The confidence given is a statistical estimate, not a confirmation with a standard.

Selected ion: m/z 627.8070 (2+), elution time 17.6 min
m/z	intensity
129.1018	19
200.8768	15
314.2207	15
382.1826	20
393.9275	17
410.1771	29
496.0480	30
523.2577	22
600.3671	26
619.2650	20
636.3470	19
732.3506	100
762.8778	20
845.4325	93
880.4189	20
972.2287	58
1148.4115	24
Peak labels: 732.3506 = y6, 845.4325 = y7, 410.1771 = b5, 523.2577 = b6, 880.4189 = b9, 619.2650 = y5, 382.1826 = a5, 636.3470 = b7
What it could be:
* GASGHILDEAER: probable, 90%
Elemental formula: C51H83N17O20
Precursor mass error: -0.5 ppm
Share of listed intensity explained: 59%
Backbone bonds with an ion: 4 of 11
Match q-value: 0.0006
Order not fixed by the main ion series: G1-H5, D8-E9, A10-R12

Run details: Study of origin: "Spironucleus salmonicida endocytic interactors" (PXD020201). Species: Spironucleus salmonicida. Sample details: extract: native anti-HA co-immunoprecipitation eluate. Peptides were generated by digestion with trypsin. Recorded on Orbitrap Fusion Lumos.